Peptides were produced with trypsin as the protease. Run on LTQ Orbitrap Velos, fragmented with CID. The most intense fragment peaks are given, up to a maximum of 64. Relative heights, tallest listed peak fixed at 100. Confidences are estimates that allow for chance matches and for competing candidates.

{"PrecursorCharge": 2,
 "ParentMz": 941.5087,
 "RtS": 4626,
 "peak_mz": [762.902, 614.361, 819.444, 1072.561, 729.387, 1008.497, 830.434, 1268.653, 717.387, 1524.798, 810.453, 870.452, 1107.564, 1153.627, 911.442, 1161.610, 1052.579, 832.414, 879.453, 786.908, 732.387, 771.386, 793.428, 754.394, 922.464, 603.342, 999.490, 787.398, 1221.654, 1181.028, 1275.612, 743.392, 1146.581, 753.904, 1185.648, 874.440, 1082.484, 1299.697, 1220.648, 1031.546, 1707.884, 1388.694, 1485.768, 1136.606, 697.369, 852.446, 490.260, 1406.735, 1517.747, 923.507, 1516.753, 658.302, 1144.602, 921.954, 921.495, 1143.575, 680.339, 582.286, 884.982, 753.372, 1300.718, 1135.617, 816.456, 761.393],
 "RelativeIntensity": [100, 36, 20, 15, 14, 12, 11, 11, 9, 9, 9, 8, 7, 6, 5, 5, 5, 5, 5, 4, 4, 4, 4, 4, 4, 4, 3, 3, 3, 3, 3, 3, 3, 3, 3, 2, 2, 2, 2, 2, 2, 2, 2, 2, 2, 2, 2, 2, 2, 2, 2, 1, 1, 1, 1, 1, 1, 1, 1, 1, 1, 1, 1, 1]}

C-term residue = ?
R = arginine.

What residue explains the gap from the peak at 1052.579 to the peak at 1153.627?
They sit 101.048 apart, and that matches threonine (T) (residue mass 101.048).

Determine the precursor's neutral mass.
That works out to 1881.003 Da: (m/z − 1.00728) × 2.

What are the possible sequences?
MILPQNIELTDPQTIR
Estimated confidence: 0.99

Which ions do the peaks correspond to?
{"762.902": "y13^2+", "614.361": "y5", "819.444": "y14^2+", "1072.561": "y9", "729.387": "y6", "830.434": "y7", "1268.653": "b11", "1524.798": "y13", "810.453": "b7", "1153.627": "b10", "1052.579": "b9", "793.428": "b7-NH3", "754.394": "y13-NH3^2+", "922.464": "b8-NH3", "753.904": "y13-H2O^2+", "1185.648": "y10", "1299.697": "y11", "1707.884": "b15", "1136.606": "b10-NH3", "697.369": "b6", "680.339": "b6-NH3", "582.286": "int. PQNIE", "1135.617": "b10-H2O"}

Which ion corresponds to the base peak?
Ion y13^2+ is the peak at m/z 762.902: the last 13 residues (PQNIELTDPQTIR), charge 2+.

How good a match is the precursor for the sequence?
Theory gives m/z 941.5088; the error is then -0.1 ppm.